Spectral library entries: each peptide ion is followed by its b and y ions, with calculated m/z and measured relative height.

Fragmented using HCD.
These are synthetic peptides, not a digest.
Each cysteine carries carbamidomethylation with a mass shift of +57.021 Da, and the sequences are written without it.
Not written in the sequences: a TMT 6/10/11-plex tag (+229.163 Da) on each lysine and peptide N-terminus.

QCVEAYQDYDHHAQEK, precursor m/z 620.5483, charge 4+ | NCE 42
358.229,0.52 b1
376.276,0.38 y1
421.240,0.32 y5++
489.770,0.22 y6++
505.318,0.28 y2
518.259,1.00 b2
547.283,0.05 y7++
617.328,0.49 b3
628.815,0.07 y8++
633.377,0.39 y3
686.328,0.09 y9++
704.414,0.76 y4
746.370,0.78 b4
750.357,0.02 y10++
817.408,0.37 b5
831.889,0.02 y11++
841.473,0.28 y5
978.532,0.04 y6
980.471,0.03 b6
981.463,0.02 y14++
1093.559,0.01 y7

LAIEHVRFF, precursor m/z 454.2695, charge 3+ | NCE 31
166.086,0.08 y1
313.155,0.04 y2
343.254,0.25 b1
353.195,0.36 y5++
397.242,0.19 b5++
414.291,1.00 b2
417.716,0.04 y6++
469.256,0.28 y3
524.827,0.06 b7++
527.375,0.71 b3
568.324,0.76 y4
656.418,0.80 b4
705.383,0.66 y5
834.426,0.31 y6
947.510,0.04 y7
1018.547,0.03 y8

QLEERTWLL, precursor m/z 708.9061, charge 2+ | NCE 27
132.102,0.03 y1
245.186,0.13 y2
358.229,0.39 b1
443.253,0.22 b5++
471.313,0.12 b2
493.777,0.13 b6++
586.817,0.31 b7++
600.355,0.56 b3
643.359,1.00 b8++
688.414,0.21 y5
729.398,0.19 b4
817.457,0.42 y6
946.499,0.09 y7
1059.583,0.20 y8

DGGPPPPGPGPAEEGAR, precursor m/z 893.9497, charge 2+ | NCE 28
175.119,0.06 y1
303.178,0.13 y3
345.197,1.00 b1
402.219,0.05 b2
432.220,0.11 y4
459.240,0.21 b3
556.293,0.17 b4
567.781,0.04 y12++
616.307,0.03 y13++
653.346,0.11 b5
664.833,0.08 y14++
729.353,0.03 y7
750.398,0.05 b6
883.427,0.08 y9
904.473,0.09 b8
940.448,0.05 y10
1037.501,0.09 y11
1058.547,0.04 b10
1134.554,0.08 y12
1226.637,0.02 b12
1231.607,0.08 y13
1328.659,0.09 y14
1355.679,0.03 b13
1385.681,0.03 y15
1442.702,0.40 y16
1484.722,0.03 b14

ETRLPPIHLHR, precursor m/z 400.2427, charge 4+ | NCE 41
156.593,0.03 y2++
175.119,0.39 y1
258.157,0.02 y6+++
281.664,0.05 y4++
308.684,1.00 b3++
312.178,0.22 y2
359.213,0.09 b1
365.226,0.43 b4++
386.732,0.01 y6++
413.753,0.18 b5++
425.262,0.27 y3
435.259,0.01 y7++
460.260,0.06 b2
462.279,0.29 b6++
518.821,0.05 b7++
562.321,0.14 y4
616.362,0.04 b3
675.405,0.02 y5
712.422,0.12 b10++
729.446,0.01 b4
772.458,0.04 y6
923.551,0.01 b6
1036.635,0.01 b7

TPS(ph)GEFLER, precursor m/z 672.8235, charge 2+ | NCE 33
175.119,0.58 y1
304.162,0.08 y2
331.218,1.00 b1
417.246,0.07 y3
428.271,0.01 b2
507.718,0.02 y8++
564.314,0.27 y4
595.269,0.02 b3
652.290,0.02 b4
693.357,0.02 y5
750.378,0.27 y6
781.333,0.07 b5
928.401,0.04 b6
1014.429,0.02 y8
1041.486,0.01 b7
1170.528,0.03 b8

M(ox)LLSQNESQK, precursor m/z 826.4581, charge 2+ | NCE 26
376.276,0.53 y1
377.206,0.49 b1
490.290,0.35 b2
504.334,0.18 y2
591.366,0.59 y3
603.374,0.58 b3
638.359,0.04 y9++
690.406,0.20 b4
720.409,0.20 y4
818.464,0.57 b5
834.452,0.36 y5
932.507,0.09 b6
962.510,0.29 y6
1049.542,1.00 y7
1061.550,0.19 b7
1148.582,0.07 b8
1162.627,0.44 y8
1275.711,0.46 y9

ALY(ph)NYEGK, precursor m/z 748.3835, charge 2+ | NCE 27
301.207,1.00 b1
376.276,0.34 y1
414.291,0.39 b2
433.297,0.94 y2
562.340,0.32 y3
657.321,0.23 b3
725.403,0.38 y4
771.364,0.23 b4
839.446,0.24 y5
934.427,0.24 b5
1063.470,0.81 b6
1082.476,0.28 y6
1120.491,0.16 b7
1195.560,0.40 y7

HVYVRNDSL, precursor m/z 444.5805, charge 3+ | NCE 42
110.071,0.04 imm. H
132.102,0.13 y1
184.118,0.13 b1++
219.134,0.03 y2
233.652,0.01 b2++
315.184,0.03 b3++
367.229,1.00 b1
442.769,0.05 b5++
466.298,0.28 b2
499.790,0.03 b6++
557.304,0.19 b7++
604.305,0.04 y5
629.361,0.07 b3
703.373,0.06 y6
728.429,0.02 b4
866.437,0.04 y7

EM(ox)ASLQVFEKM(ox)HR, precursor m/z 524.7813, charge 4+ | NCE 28
175.119,0.10 y1
359.213,0.07 b1
364.866,0.03 y6+++
397.888,0.07 y7+++
408.739,0.07 y4++
440.575,0.03 y8+++
473.261,0.10 y5++
478.269,0.03 y9+++
506.248,0.20 b2
546.795,0.93 y6++
577.285,0.27 b3
596.329,1.00 y7++
660.358,0.90 y8++
664.317,0.50 b4
716.900,0.27 y9++
760.416,0.07 y10++
777.401,0.20 b5
905.460,0.10 b6

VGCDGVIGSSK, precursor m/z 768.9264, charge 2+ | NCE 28
329.239,0.54 b1
376.276,0.19 y1
386.260,0.10 b2
463.308,0.14 y2
546.291,0.09 b3
550.340,0.11 y3
607.361,0.53 y4
661.318,1.00 b4
718.339,0.10 b5
720.445,0.35 y5
817.408,0.28 b6
819.514,0.03 y6
876.535,0.69 y7
930.492,0.20 b7
987.513,0.04 b8
991.562,0.05 y8
1074.545,0.03 b9
1151.593,0.03 y9
1208.614,0.18 y10

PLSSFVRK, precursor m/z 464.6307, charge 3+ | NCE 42
266.692,0.04 y2++
316.226,0.05 y3++
327.223,0.05 b1
376.276,1.00 y1
389.760,0.04 y4++
433.276,0.04 y5++
440.307,0.39 b2
476.793,0.10 y6++
508.808,0.06 b7++
527.339,0.42 b3
532.377,0.03 y2
533.335,0.09 y7++
614.371,0.53 b4
631.445,0.02 y3
761.440,0.24 b5
860.508,0.08 b6
865.546,0.04 y5
952.578,0.07 y6
1065.662,0.08 y7

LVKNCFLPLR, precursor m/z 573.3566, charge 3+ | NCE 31
175.119,0.65 y1
343.254,0.13 b1
385.256,0.11 y3
400.294,0.10 b3++
442.323,0.07 b2
457.315,0.12 b4++
498.340,0.05 y4
537.331,0.20 b5++
610.865,0.40 b6++
638.873,0.11 y8++
645.408,0.07 y5
667.407,1.00 b7++
688.408,0.25 y9++
715.933,0.12 b8++
772.475,0.49 b9++
805.439,0.05 y6
919.482,0.06 y7
1220.723,0.02 b6
1333.807,0.02 b7